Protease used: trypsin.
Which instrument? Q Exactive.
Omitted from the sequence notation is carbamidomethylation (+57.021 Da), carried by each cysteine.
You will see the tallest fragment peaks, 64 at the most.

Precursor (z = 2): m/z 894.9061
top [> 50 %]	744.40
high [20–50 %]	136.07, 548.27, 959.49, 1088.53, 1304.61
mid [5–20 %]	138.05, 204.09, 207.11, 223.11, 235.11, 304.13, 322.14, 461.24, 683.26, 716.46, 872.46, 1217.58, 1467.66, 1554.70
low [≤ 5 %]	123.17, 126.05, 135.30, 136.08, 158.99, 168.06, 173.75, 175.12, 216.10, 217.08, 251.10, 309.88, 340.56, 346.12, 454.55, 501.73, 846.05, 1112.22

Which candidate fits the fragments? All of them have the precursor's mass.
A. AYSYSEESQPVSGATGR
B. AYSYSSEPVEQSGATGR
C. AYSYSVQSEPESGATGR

Select A (AYSYSEESQPVSGATGR). b and y ions matched: 13 for A, 9 for B and 9 for C.

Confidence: almost certain
Fragment ions:
136.07,Imm-Y
175.12,y1
207.11,a2
216.10,internal SQ
217.08,internal SE
223.11,internal YS-CO
235.11,b2
251.10,internal YS
304.13,b3-H2O
322.14,b3
346.12,internal SEE
461.24,y5
548.27,y6
683.26,b6-H2O
744.40,y8
872.46,y9
959.49,y10
1088.53,y11
1217.58,y12
1304.61,y13
1467.66,y14
1554.70,y15